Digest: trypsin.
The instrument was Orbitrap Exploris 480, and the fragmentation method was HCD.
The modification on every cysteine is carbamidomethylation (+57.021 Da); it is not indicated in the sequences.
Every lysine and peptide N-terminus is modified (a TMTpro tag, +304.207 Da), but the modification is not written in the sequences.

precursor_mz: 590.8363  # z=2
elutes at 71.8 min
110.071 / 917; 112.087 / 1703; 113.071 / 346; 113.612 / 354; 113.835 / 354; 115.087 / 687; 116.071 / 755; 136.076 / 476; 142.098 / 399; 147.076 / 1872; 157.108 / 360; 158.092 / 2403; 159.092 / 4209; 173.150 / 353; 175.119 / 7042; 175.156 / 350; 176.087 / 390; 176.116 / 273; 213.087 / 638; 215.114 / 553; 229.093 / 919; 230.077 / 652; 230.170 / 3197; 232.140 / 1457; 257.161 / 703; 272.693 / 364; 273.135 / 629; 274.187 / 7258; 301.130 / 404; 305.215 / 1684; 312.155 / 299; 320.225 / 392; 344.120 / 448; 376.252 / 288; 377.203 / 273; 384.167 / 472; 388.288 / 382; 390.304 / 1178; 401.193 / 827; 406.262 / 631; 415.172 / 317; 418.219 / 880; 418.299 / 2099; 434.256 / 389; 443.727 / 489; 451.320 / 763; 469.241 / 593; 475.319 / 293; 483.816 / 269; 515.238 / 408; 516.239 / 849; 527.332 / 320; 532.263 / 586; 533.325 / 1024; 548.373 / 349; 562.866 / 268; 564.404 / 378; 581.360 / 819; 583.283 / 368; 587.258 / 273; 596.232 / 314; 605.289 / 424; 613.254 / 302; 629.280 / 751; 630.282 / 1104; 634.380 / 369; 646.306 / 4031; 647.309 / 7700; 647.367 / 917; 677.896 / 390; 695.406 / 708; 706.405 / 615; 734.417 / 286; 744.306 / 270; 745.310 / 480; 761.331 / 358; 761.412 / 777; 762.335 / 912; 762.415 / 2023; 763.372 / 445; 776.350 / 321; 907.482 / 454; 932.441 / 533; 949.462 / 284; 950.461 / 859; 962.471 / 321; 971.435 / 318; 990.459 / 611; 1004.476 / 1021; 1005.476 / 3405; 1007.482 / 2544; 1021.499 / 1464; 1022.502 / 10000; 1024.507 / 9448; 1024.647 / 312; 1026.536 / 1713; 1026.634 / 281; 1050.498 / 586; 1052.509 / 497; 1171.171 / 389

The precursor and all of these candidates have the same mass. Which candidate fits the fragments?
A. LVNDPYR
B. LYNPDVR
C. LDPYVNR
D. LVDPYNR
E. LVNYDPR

Option B, LYNPDVR.

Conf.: very likely, 95%
Marked peaks:
m/z 112.087: R-NH3 immonium
m/z 136.076: Y immonium
m/z 157.108: y1-H2O
m/z 158.092: y1-NH3
m/z 175.119: y1
m/z 257.161: y2-NH3
m/z 274.187: y2
m/z 305.215: whole tag
m/z 312.155: PDV internal
m/z 390.304: a1
m/z 418.299: b1
m/z 469.241: y4-NH3
m/z 581.360: b2
m/z 583.283: y5-NH3
m/z 695.406: b3
m/z 763.372: y6
m/z 907.482: b5
Likely co-fragmented peptide: LDNNWGR (2+, m/z 589.82): y2 232.140, y3 418.219, y4 532.263, b2 533.325, y5 646.306, b3 647.367, y6 761.331, b4 761.412